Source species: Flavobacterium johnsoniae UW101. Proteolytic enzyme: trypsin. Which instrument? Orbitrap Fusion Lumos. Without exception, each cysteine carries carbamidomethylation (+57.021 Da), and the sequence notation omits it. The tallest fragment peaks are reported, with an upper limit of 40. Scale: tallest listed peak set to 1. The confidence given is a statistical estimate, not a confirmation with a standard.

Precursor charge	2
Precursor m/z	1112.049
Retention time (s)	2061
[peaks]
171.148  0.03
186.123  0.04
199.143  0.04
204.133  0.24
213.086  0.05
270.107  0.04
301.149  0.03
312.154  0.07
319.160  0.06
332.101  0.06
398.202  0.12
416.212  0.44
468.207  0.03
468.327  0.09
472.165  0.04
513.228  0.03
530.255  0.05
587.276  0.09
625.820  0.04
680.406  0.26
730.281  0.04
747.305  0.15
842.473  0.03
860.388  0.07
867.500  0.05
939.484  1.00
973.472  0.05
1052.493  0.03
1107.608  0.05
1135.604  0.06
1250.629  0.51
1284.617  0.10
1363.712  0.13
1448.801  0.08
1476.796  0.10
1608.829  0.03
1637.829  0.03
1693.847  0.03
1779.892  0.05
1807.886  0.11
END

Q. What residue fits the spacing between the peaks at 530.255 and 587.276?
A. The gap amounts to 57.021; the matching residue is glycine (G) at residue mass 57.021.

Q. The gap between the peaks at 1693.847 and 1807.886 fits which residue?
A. Observed difference: 114.039. Matching residue: asparagine (N). Residue mass: 114.043.

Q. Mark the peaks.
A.
- 204.133: y2 +GK
- 319.160: y3 +N(deam)
- 416.212: y4 +P
- 530.255: y5 +N
- 587.276: y6 +G
- 747.305: y7 +C
- 860.388: y8 +I
- 973.472: y9 +I
- 1284.617: y12 +PVD
- 199.143: b2 +VV
- 468.327: b4 +IR
- 680.406: b6 +PD
- 939.484: b9 +SGD
- 1135.604: b11 +PV
- 1250.629: b12 +D
- 625.820: b12++
- 1363.712: b13 +I
- 1476.796: b14 +I
- 1693.847: b16 +CG
- 1807.886: b17 +N
- 186.123: y2-H2O
- 301.149: y3-H2O
- 398.202: y4-H2O
- 513.228: y5-NH3
- 730.281: y7-NH3
- 171.148: a2
- 1107.608: a11
- 1448.801: a14
- 1779.892: a17
- 213.086: internal PD
- 270.107: internal GDP
- 312.154: internal DPV
- 332.101: internal CGN
- 472.165: internal PDSGD

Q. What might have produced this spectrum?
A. VVIRPDSGDPVDIICGNPN(deam)GK
Confidence in the match: 99%
Also possible: -

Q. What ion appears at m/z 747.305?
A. Peak at m/z 747.305, assigned y7: the last 7 residues (CGNPNGK), charge 1+.

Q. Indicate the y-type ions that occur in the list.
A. y2, y3, y4, y5, y6, y7, y8, y9 and y12.